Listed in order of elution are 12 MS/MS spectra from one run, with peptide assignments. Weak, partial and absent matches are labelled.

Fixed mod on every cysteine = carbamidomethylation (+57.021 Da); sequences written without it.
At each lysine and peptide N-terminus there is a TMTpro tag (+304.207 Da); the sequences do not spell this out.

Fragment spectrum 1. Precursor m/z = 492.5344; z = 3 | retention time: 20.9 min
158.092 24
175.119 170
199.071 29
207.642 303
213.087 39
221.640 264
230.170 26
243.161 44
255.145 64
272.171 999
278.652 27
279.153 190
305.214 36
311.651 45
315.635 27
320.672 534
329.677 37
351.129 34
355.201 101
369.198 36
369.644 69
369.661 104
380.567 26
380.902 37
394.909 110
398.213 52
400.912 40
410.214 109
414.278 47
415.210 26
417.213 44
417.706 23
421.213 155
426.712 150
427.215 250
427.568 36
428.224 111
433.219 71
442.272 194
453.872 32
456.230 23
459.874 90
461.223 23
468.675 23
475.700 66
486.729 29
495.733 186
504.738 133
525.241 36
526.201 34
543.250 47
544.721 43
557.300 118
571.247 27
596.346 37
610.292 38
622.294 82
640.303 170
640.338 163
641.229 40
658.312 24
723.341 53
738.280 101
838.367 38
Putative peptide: HDT[Phospho]PDSS[Phospho]PR
Confidence: 95%
Other candidates: HDT[Phospho]PDS[Phospho]SPR, 5%
Too few site-determining ions to place the modification firmly.
Labelled peaks (first sequence):
y(2): 272.171
b(3)-H3PO4 2+: 320.672
b(1) 2+: 221.640
b(1): 442.272
b(2) 2+: 279.153
y(1): 175.119
y(6)-H3PO4: 640.303
b(3)-H3PO4: 640.338
b(5)-H3PO4 2+: 426.712
b(2): 557.300
y(4)-H3PO4: 428.224
b(3) 2+: 369.661
y(6): 738.280
p-H3PO4 3+: 459.874
y(6) 2+: 369.644
b(5) 2+: 475.700
y(2)-NH3: 255.145
y(5)-H3PO4: 543.250
a(1): 414.278
y(5): 641.229
PD internal: 213.087
b(4)-H3PO4 2+: 369.198
whole tag: 305.214
y(4): 526.201
y(1)-NH3: 158.092
y(8)-H3PO4 2+: 468.675

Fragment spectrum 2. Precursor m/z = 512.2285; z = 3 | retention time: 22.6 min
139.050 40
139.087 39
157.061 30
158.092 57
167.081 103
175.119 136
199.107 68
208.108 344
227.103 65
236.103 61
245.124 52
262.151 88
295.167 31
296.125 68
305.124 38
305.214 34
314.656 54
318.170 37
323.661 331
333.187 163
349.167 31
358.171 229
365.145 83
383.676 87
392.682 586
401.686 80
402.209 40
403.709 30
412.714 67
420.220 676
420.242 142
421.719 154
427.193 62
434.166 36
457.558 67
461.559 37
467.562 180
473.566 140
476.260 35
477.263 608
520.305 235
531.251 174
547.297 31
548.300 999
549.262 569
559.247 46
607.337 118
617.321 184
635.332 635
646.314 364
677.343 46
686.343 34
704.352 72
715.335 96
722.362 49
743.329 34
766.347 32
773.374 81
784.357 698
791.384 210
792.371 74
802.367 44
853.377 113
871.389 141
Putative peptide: DGASSS[Phospho]PESASR
Confidence: 99%
Labelled peaks:
b(3): 548.300
y(4): 420.220
b(4): 635.332
b(2): 477.263
y(5): 549.262
y(6): 646.314
y(6) 2+: 323.661
a(3): 520.305
y(7)-H3PO4 2+: 358.171
b(6)-H3PO4: 791.384
b(4)-H2O: 617.321
y(5)-H2O: 531.251
y(3): 333.187
b(1): 420.242
y(1): 175.119
a(4): 607.337
y(7)-H3PO4: 715.335
y(2): 262.151
y(8)-H3PO4 2+: 401.686
b(5)-H2O: 704.352
PE-CO internal: 199.107
PE internal: 227.103
y(1)-NH3: 158.092
y(6)-H2O 2+: 314.656
y(2)-NH3: 245.124
b(5): 722.362
y(8)-H3PO4: 802.367
y(4)-H2O: 402.209
whole tag: 305.214

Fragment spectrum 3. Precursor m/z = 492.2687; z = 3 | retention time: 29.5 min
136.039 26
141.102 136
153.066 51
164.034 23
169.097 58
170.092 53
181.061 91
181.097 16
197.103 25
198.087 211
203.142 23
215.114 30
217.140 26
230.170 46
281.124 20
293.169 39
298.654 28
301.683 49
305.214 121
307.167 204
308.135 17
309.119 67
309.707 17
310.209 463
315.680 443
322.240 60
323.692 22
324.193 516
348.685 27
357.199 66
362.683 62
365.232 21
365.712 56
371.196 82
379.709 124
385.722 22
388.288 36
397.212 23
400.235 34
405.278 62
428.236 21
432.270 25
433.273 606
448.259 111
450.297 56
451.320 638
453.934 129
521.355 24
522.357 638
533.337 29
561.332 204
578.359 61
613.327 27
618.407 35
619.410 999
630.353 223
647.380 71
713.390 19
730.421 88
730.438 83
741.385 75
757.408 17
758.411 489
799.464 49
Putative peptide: QQS[Phospho]QPAK
Confidence: 99%
Labelled peaks:
y(3): 619.410
y(1): 451.320
y(2): 522.357
b(1): 433.273
b(4)-H3PO4: 758.411
y(3) 2+: 310.209
b(3)-H3PO4: 630.353
b(2): 561.332
PA-CO internal: 141.102
whole tag: 305.214
y(4)-NH3: 730.438
a(1): 405.278
PA internal: 169.097
a(2): 533.337

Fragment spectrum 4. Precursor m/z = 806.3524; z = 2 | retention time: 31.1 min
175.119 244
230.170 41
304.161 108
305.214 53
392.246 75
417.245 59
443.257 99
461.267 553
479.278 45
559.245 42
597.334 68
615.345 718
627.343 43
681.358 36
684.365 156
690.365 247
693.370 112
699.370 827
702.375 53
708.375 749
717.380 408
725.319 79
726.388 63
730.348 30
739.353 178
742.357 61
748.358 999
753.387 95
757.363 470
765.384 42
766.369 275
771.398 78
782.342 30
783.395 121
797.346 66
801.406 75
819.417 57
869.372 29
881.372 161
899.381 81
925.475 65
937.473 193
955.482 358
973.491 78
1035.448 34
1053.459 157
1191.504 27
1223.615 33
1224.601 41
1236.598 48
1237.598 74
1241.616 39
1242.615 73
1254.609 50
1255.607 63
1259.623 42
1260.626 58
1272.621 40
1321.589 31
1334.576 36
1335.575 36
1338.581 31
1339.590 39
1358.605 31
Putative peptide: SS[Phospho]PSSS[Phospho]PTLER
Confidence: 95%
Labelled peaks:
y(5): 615.345
b(2)-H3PO4: 461.267
p-H3PO4 2+: 757.363
y(9)-H3PO4: 955.482
y(1): 175.119
y(9): 1053.459
y(6)-H3PO4: 684.365
y(2): 304.161
b(6)-H3PO4: 899.381
b(4)-H2O: 725.319
y(7)-H3PO4: 771.398
b(1): 392.246
y(5)-H2O: 597.334
p-H2O 2+: 797.346
y(3): 417.245
whole tag: 305.214
b(2): 559.245
y(9)-H2O: 1035.448
y(6): 782.342
y(7): 869.372

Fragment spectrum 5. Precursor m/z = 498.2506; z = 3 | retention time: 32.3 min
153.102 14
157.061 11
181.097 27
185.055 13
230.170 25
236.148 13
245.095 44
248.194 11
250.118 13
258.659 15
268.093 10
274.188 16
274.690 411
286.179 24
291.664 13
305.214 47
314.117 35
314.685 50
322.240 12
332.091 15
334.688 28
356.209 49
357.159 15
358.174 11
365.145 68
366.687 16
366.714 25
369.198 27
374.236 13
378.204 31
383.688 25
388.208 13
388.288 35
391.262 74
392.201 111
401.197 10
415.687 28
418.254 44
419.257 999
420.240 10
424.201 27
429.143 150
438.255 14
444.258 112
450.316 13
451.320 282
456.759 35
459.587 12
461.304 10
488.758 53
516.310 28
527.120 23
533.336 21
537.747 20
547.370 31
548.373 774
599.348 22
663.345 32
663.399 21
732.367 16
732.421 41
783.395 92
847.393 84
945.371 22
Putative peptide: NPM[Oxidation]S[Phospho]DPK
Confidence: 99%
Labelled peaks:
b(1): 419.257
y(2): 548.373
y(2) 2+: 274.690
y(1): 451.320
b(5)-H3PO4: 847.393
a(1): 391.262
y(6)-H3PO4 2+: 488.758
whole tag: 305.214
PM[Oxidation] internal: 245.095
y(4)-H3PO4: 732.421
b(3): 663.345
b(2): 516.310
y(4)-H3PO4 2+: 366.714
PM[Oxidation]S[Phospho]D internal: 527.120
b(3)-CH4SO: 599.348
b(5): 945.371
y(3): 663.399
y(6) 2+: 537.747
b(4)-H3PO4: 732.367

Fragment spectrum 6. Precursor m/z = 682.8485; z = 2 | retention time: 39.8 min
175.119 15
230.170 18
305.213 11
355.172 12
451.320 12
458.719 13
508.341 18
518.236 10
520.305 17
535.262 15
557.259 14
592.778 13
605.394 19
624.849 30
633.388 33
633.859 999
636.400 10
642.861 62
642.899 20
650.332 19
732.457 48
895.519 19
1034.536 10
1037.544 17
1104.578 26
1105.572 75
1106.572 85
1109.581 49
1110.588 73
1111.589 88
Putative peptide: SQLVYQS[Phospho]R
Confidence: 98%
Labelled peaks:
p-H3PO4 2+: 633.859
b(4): 732.457
b(3): 633.388
a(3): 605.394
b(5): 895.519
b(2): 520.305
y(1): 175.119
y(4)-H3PO4: 535.262
whole tag: 305.213

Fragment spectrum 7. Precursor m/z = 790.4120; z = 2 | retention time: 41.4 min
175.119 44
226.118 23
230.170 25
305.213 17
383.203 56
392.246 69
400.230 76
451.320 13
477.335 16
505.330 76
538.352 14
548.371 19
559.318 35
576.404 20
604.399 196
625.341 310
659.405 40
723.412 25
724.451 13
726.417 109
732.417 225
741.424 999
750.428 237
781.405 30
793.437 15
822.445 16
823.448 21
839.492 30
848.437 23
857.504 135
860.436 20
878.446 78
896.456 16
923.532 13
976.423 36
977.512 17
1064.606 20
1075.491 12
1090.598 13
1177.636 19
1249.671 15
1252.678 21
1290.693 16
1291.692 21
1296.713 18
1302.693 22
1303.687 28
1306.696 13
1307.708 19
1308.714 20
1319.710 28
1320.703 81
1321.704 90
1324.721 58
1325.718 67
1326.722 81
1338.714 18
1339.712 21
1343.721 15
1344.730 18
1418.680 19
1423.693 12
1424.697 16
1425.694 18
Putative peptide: SIVPSS[Phospho]PQPQR
Confidence: 90%
Other candidates: SIVPS[Phospho]SPQPQR, 5%
Too few site-determining ions to place the modification firmly.
Labelled peaks (first sequence):
p-H3PO4 2+: 741.424
y(5): 625.341
b(3): 604.399
b(6)-H3PO4: 857.504
y(8)-H3PO4: 878.446
y(3): 400.230
b(2): 505.330
b(1): 392.246
y(3)-NH3: 383.203
y(1): 175.119
y(8): 976.423
p-H2O 2+: 781.405
PQ internal: 226.118
a(3): 576.404
whole tag: 305.213
y(9)-H3PO4: 977.512
a(2): 477.335
y(10)-H3PO4: 1090.598
y(9): 1075.491

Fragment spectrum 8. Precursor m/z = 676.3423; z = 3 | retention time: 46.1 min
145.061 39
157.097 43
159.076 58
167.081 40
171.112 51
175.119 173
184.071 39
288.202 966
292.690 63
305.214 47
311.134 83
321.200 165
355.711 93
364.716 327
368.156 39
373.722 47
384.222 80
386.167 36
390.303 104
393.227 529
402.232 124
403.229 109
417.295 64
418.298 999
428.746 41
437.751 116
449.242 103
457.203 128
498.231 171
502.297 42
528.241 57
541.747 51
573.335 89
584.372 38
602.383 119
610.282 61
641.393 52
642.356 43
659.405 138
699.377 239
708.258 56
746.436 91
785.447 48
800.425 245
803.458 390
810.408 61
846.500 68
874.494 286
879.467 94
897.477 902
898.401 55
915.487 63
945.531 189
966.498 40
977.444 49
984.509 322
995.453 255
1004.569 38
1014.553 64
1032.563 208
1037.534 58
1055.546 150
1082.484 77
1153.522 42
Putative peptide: LPSGSGAASPTGS[Phospho]AVDIR
Confidence: 99%
Labelled peaks:
b(1): 418.298
y(2): 288.202
y(9)-H3PO4: 897.477
b(6): 803.458
y(10)-H3PO4: 984.509
b(7): 874.494
y(9): 995.453
y(8)-H3PO4: 800.425
y(7)-H3PO4: 699.377
b(9): 1032.563
b(8): 945.531
y(1): 175.119
y(9) 2+: 498.231
y(11)-H3PO4: 1055.546
b(4): 659.405
PSGSGA internal: 457.203
b(3): 602.383
y(3): 403.229
a(1): 390.303
y(9)-H3PO4 2+: 449.242
b(5): 746.436
y(5): 573.335
y(10): 1082.484
a(7): 846.500
b(9)-H2O: 1014.553
AS internal: 159.076
y(8): 898.401
b(4)-H2O: 641.393
AV internal: 171.112
y(10) 2+: 541.747
y(9)-H2O: 977.444
b(6)-H2O: 785.447
whole tag: 305.214
y(6)-H3PO4: 642.356
y(11): 1153.522
y(4): 502.297
SG internal: 145.061
b(3)-H2O: 584.372
a(9): 1004.569
PSGSG internal: 386.167

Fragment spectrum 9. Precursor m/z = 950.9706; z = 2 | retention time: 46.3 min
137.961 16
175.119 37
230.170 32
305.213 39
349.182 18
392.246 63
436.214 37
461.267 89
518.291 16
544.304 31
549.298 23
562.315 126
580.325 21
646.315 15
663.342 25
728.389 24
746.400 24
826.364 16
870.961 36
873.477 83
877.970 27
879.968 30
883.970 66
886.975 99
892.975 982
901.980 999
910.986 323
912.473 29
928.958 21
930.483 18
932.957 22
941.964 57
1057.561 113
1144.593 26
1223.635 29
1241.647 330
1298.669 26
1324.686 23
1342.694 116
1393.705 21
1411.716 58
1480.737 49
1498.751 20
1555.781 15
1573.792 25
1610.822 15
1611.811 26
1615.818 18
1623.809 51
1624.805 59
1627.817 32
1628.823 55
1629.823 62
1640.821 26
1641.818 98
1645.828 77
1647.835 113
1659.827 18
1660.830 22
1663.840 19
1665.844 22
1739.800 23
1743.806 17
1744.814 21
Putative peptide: SS[Phospho]TPSPSPLNLSSSR
Confidence: 85%
Other candidates: SST[Phospho]PSPSPLNLSSSR, 10%
Too few site-determining ions to place the modification firmly.
Labelled peaks (first sequence):
p-H3PO4 2+: 901.980
y(12): 1241.647
b(3)-H3PO4: 562.315
y(13): 1342.694
y(10): 1057.561
b(2)-H3PO4: 461.267
y(8): 873.477
b(1): 392.246
y(14)-H3PO4: 1411.716
p-H2O 2+: 941.964
whole tag: 305.213
y(4): 436.214
y(1): 175.119
y(12)-H2O: 1223.635
y(11): 1144.593
y(6): 663.342
b(5)-H3PO4: 746.400
y(13)-H2O: 1324.686
y(5): 549.298
y(3): 349.182
b(7)-H3PO4: 930.483
b(5)-H2O: 826.364
y(6)-NH3: 646.315

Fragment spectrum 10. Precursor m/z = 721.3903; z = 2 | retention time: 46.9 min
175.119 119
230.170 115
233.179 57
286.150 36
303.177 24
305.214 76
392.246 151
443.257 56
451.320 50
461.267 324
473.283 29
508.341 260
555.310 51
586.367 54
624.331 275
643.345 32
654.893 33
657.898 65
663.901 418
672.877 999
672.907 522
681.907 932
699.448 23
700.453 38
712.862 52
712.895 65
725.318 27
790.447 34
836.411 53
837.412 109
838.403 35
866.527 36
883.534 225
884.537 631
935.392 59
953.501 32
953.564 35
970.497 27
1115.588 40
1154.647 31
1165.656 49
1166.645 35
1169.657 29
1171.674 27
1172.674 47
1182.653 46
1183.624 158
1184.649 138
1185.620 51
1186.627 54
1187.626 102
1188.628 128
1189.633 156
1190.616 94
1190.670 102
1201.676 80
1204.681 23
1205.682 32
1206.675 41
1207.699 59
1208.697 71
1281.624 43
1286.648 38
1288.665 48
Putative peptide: SS[Phospho]PSILAVQR
Confidence: 90%
Labelled peaks:
b(2)-H3PO4: 461.267
y(8): 883.534
b(1): 392.246
y(1): 175.119
whole tag: 305.214
y(5): 586.367
y(2)-NH3: 286.150
b(5)-H2O: 838.403
y(4): 473.283
b(4)-H2O: 725.318
y(2): 303.177
y(6): 699.448

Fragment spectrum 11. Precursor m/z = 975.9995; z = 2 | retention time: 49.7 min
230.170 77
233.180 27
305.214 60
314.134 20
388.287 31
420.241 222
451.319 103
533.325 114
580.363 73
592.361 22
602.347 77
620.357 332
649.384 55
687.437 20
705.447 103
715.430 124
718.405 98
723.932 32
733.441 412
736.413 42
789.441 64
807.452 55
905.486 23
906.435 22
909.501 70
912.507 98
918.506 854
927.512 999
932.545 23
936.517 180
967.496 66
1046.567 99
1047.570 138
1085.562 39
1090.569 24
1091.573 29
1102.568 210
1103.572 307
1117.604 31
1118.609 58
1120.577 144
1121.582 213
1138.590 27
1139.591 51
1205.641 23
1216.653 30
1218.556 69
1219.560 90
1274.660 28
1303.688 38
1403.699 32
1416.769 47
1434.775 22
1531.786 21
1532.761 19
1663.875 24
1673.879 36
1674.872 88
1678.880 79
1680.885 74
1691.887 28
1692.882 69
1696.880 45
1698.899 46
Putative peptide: DLSIPTDASS[Phospho]EK
Confidence: 80%
Other candidates: DLSIPTDAS[Phospho]SEK, 15%
Too few site-determining ions to place the modification firmly.
Labelled peaks (first sequence):
b(4): 733.441
b(3): 620.357
b(1): 420.241
y(8)-H3PO4: 1120.577
b(4)-H2O: 715.430
b(2): 533.325
y(1): 451.319
a(4): 705.447
b(7): 1046.567
y(8) 13C: 1219.560
b(3)-H2O: 602.347
y(2): 580.363
y(8): 1218.556
whole tag: 305.214
y(5)-H3PO4: 807.452
y(3)-H3PO4: 649.384
y(4)-H3PO4: 736.413
b(8): 1117.604
a(3): 592.361
PTD internal: 314.134

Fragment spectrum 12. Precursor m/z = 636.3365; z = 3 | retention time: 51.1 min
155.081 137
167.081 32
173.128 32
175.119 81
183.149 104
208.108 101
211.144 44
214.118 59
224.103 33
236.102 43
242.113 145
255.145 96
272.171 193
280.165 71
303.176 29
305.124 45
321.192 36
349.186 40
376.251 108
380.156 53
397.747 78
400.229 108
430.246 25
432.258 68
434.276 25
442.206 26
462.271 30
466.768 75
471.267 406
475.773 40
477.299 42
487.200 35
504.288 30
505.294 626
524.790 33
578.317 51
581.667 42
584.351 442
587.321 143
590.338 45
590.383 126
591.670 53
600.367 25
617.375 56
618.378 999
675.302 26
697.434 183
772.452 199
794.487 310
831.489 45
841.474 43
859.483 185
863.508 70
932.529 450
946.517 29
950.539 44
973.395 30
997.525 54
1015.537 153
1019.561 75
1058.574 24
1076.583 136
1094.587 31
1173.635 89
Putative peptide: AELPGSSS[Phospho]PLLAQPR
Confidence: 99%
Labelled peaks:
b(3): 618.378
b(2): 505.294
y(5): 584.351
y(4): 471.267
y(7): 794.487
b(5): 772.452
y(2): 272.171
b(6): 859.483
y(6): 697.434
b(8)-H3PO4: 1015.537
PGS internal: 242.113
PG internal: 155.081
a(3): 590.383
y(3): 400.229
b(1): 376.251
LP-CO internal: 183.149
y(2)-NH3: 255.145
y(1): 175.119
y(7) 2+: 397.747
y(8)-H3PO4: 863.508
y(8)-H3PO4 2+: 432.258
a(6): 831.489
LP internal: 211.144
y(9)-H3PO4: 950.539
b(6)-H2O: 841.474
a(2): 477.299
y(9)-H3PO4 2+: 475.773
PGS-H2O internal: 224.103
y(11)-H3PO4: 1094.587
b(7): 946.517
b(3)-H2O: 600.367

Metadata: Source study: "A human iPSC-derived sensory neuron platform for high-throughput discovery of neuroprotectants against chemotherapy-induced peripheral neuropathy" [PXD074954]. Sample organism: Homo sapiens. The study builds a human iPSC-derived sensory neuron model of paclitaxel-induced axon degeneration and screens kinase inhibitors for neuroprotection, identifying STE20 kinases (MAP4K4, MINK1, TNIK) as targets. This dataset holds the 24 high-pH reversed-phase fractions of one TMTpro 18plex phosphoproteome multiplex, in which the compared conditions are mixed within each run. Experimental condition: run type: fraction series; extract: Fe-NTA phosphopeptide enrichment; fraction: 18. Proteins were proteolysed with trypsin. Setup: Orbitrap Ascend, HCD.